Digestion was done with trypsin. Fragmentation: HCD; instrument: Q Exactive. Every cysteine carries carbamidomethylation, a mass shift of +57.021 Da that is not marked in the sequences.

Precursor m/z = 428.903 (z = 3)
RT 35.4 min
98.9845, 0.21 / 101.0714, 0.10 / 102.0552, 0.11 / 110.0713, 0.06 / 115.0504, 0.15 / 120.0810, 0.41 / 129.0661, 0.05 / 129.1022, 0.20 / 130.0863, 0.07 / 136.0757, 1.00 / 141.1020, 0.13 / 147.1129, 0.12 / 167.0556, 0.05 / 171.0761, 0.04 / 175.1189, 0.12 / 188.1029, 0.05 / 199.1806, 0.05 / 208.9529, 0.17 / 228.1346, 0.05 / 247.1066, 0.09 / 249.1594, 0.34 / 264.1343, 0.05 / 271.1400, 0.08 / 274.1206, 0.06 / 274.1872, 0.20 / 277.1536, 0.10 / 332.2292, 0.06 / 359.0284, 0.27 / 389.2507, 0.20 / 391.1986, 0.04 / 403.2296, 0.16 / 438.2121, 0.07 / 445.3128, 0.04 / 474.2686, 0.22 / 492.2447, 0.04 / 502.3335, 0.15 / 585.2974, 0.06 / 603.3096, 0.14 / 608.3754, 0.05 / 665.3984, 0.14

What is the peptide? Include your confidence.
YLNTQYIK(gg)K
Estimated confidence: 0.99

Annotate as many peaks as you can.
imm. Q = 101.0714, y1-H2O = 129.1022, y1-NH3 = 130.0863, imm. Y = 136.0757, y1 = 147.1129, a2 = 249.1594, b2 = 277.1536, y2 = 389.2507, b3 = 391.1986, b4 = 492.2447, y3 = 502.3335, y4 = 665.3984

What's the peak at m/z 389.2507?
It is y2 at m/z 389.2507: the last 2 residues (KK), charge 1+.